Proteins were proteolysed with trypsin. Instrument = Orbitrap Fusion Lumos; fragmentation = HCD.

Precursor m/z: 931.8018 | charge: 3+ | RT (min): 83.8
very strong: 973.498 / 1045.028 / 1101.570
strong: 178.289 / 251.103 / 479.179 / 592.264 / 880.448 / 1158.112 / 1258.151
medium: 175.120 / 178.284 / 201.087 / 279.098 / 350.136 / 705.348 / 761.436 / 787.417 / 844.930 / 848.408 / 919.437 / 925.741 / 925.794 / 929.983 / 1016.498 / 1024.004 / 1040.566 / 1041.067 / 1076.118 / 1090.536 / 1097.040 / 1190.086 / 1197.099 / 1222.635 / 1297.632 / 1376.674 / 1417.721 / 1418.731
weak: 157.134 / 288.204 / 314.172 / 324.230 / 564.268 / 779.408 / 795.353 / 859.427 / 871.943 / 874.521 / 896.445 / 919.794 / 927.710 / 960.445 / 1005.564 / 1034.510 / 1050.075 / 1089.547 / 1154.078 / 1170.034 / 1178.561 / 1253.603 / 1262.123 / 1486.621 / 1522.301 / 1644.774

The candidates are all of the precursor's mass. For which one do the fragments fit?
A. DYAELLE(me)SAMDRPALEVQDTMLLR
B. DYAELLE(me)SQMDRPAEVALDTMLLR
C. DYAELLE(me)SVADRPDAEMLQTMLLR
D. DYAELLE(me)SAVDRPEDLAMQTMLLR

C, peptide DYAELLE(me)SVADRPDAEMLQTMLLR.

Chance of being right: 90%
Fragment ions: y(1) (175.120), y(2) (288.204), y(6) (761.436), y(7) (874.521), y(8) (1005.564), y(12) (1417.721), y(13)^2 (787.417), y(14)^2 (844.930), y(15)^2 (880.448), y(16)^2 (929.983), y(17)^2 (973.498), y(18)^2 (1045.028), y(19)^2 (1101.570), y(20)^2 (1158.112), y(21)^2 (1222.635), y(22)^2 (1258.151), b(2) (279.098), b(3) (350.136), b(4) (479.179), b(5) (592.264), b(6) (705.348), b(7) (848.408), b(9) (1034.510), b(12) (1376.674), b(17)^2 (960.445), b(22)^2 (1253.603), y(15)-NH3^2 (871.943), b(9)-H2O (1016.498), a(2) (251.103), a(5) (564.268), parent-H2O^3 (925.794), AE internal (201.087), AEL internal (314.172), y(12) iso1 (1418.731)